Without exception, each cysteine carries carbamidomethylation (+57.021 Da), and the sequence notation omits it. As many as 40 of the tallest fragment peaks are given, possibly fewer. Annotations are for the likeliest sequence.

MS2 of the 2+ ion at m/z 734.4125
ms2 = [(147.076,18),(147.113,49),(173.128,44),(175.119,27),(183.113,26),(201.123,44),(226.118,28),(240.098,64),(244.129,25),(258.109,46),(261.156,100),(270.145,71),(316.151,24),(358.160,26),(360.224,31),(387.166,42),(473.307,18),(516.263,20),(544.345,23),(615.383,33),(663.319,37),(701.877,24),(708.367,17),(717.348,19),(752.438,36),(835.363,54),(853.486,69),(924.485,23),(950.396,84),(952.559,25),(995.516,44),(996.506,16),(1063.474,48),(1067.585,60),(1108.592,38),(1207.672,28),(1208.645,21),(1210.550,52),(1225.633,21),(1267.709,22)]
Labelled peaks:
m/z 147.113: y1 +K
m/z 261.156: y2 +N
m/z 360.224: y3 +V
m/z 473.307: y4 +L
m/z 544.345: y5 +A
m/z 615.383: y6 +A
m/z 752.438: y7 +H
m/z 853.486: y8 +T
m/z 952.559: y9 +V
m/z 1067.585: y10 +D
m/z 1267.709: y12 +SL
m/z 201.123: b2 +LS
m/z 516.263: b5 +SLD
m/z 924.485: b9
m/z 995.516: b10 +A
m/z 1108.592: b11 +L
m/z 1207.672: b12 +V
m/z 244.129: y2-NH3
m/z 183.113: b2-H2O
m/z 270.145: b3-H2O
m/z 173.128: a2
m/z 316.151: internal SLD
Match: LSSLDVTHAALVNK
Estimated confidence: firm, 99%
Mods: none
Monoisotopic mass: 1466.8093 Da
Cleavages seen: 11 of 13
Source protein: Glycine N-acyltransferase (Glyat, Q5PQT3)
Position in protein: 170-183
Organism: Rattus norvegicus
Measured neutral mass: 1466.810 Da

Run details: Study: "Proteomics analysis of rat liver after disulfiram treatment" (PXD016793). Taxonomy: Rattus norvegicus. Recorded for this sample: strain: Sprague-Dawley; material: liver; treatment: disulfiram; dose: 100 mg/kg body weight; medium: standard diet; time: 12 weeks. The peptides come from proteins digested with trypsin. For these measurements the instrument was Q Exactive and fragmentation was done by HCD.